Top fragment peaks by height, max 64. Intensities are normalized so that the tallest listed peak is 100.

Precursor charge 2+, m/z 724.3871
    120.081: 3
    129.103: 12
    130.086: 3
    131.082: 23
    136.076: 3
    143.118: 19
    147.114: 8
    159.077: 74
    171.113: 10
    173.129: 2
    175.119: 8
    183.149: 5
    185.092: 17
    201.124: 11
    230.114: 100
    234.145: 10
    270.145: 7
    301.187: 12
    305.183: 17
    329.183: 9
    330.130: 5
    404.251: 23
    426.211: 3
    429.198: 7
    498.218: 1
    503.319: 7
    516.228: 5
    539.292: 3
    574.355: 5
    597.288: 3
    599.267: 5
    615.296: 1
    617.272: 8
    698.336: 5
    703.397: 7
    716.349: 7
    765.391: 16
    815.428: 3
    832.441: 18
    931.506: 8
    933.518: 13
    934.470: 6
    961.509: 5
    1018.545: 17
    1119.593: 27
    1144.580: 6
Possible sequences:
* SAAVTSVEEAVVASK, probability 0.99
Mods: none
Calculated mass: 1446.7566 Da
Precursor mass error: +2.1 ppm
Intensity explained: 77%
Bond coverage: 13 of 14
Peak identities: 129.10: y_1-H2O+ | 130.09: y_1-NH3+ | 131.08: a_2+ | 143.12: internal-AV-CO | 147.11: y_1+ | 159.08: b_2+ | 171.11: internal-AV | 173.13: internal-VT-CO | 201.12: internal-VT | 230.11: b_3+ | 234.15: y_2+ | 301.19: a_4+ | 305.18: y_3+ | 329.18: b_4+ | 330.13: internal-EEA | 404.25: y_4+ | 429.20: internal-VEEA | 503.32: y_5+ | 574.36: y_6+ | 703.40: y_7+ | 832.44: y_8+ | 931.51: y_9+ | 1018.55: y_10+ | 1119.59: y_11+

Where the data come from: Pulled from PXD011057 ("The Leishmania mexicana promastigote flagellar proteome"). This sample is of Leishmania mexicana MHOM/GT/2001/U1103 origin. The sample was digested using trypsin. The data come from Q Exactive.